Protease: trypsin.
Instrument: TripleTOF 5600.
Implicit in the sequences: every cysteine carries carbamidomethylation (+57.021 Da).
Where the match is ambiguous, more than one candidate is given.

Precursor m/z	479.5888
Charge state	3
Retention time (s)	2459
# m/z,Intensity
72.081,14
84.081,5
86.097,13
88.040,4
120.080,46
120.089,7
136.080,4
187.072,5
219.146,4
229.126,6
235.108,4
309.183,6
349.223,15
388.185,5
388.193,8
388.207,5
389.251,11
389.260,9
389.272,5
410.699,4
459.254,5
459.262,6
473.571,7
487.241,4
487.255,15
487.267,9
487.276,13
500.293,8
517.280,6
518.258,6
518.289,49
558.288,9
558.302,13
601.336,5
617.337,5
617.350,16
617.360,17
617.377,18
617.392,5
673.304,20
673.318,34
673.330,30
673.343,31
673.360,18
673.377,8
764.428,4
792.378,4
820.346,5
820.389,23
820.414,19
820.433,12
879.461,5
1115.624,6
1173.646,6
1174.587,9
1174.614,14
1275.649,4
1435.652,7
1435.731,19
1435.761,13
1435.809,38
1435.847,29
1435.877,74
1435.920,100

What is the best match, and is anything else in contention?
RGSSVADFVEITR [firm, 99%]

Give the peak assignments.
ion	m/z
imm(V)	72.081
imm(L/I)	86.097
imm(D)	88.040
imm(F)	120.080
y5++	309.183
b4	388.193
y3	389.251
b8++	410.699
b5	487.267
y4	518.289
b6	558.302
y5	617.360
b7	673.330
y6	764.428
b8	820.389
y7	879.461